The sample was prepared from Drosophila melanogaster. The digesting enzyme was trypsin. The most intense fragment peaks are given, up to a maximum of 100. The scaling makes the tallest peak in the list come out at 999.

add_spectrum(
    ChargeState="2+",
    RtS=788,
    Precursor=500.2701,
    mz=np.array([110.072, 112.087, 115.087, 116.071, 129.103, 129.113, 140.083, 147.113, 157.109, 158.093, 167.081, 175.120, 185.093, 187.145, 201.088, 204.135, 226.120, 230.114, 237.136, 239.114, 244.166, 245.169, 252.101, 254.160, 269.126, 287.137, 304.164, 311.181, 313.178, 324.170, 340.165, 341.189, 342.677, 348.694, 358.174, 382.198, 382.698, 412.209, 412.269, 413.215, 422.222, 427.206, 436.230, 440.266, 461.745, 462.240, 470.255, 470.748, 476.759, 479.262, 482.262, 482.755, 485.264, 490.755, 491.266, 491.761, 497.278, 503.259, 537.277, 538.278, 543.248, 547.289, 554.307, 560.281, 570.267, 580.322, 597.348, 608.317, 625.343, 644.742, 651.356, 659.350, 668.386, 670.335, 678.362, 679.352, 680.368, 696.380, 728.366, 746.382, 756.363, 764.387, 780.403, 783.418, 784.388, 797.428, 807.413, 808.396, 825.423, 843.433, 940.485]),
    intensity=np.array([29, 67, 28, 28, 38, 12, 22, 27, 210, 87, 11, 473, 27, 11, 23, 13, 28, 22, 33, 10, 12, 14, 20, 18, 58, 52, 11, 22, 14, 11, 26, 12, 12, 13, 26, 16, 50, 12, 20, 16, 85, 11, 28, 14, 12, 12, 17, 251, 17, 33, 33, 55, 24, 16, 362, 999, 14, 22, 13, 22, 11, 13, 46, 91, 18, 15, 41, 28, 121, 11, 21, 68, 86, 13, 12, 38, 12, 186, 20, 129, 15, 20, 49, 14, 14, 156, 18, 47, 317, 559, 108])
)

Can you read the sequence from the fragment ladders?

In neutral form, the 2+ precursor at m/z 500.2701 has a mass of 998.526 Da.

From a start of water plus a proton (19.018), the y ions read from the C-terminal end:
y1 175.120: +156.102 = R
y2 304.164: +129.044 = E
y? 503.259: +199.095 = maybe A + Q; order not shown
y? 560.281: +57.022 = G
y? 659.350: +99.069 = V
y? 746.382: +87.032 = S
y? 843.433: +97.051 = P
Difference between MH+ and the last y ion: 156.10 = R

b ions: N-terminus first, starting mass one proton (1.007):
b2 254.160: +253.153 = maybe P + R; order not shown
b4 440.266: +186.106 = maybe S + V; order not shown
b? 554.307: +114.041 = maybe N, or G + G
b? 625.343: +71.036 = A
b? 696.380: +71.037 = A
b? 825.423: +129.043 = E
Subtract the last b ion from the whole peptide (MH+, less water): 156.10 = R

Given the precursor mass, the b ion at 554.307 and the y ion at 503.259 break bonds that are 57.03 apart: G

The peptide assignment is RPSVGGAAER, for which the calculated mass is 998.526 Da.

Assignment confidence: 0.99
Fragment matches: parent-NH3^2 at 491.761 | y_9 at 843.433 | y_1 at 175.120 | parent-H2O^2 at 491.266 | b_9 at 825.423 | y_1-H2O at 157.109 | b_8 at 696.380 | a_9 at 797.428 | y_8 at 746.382 | b_7 at 625.343 | y_6 at 560.281 | y_1-NH3 at 158.093 | a_8 at 668.386 | y_9^2 at 422.222 | y_7 at 659.350 | immonium R-NH3 at 112.087 | y_2-NH3 at 287.137 | b_9-NH3 at 808.396 | b_6 at 554.307 | a_7 at 597.348 | b_8-NH3 at 679.352 | b_2-NH3 at 237.136 | b_7-NH3 at 608.317 | int PS at 185.093 | y_3-NH3 at 358.174 | int AE at 201.088 | y_5 at 503.259 | a_4 at 412.269 | y_8-H2O at 728.366 | b_2 at 254.160 | b_9-H2O at 807.413 | b_9^2 at 413.215 | b_4 at 440.266 | b_7^2 at 313.178 | b_6-NH3 at 537.277 | b_8^2 at 348.694 | a_1 at 129.113 | b_3-NH3 at 324.170 | y_6-NH3 at 543.248 | y_2 at 304.164 | int PS-H2O at 167.081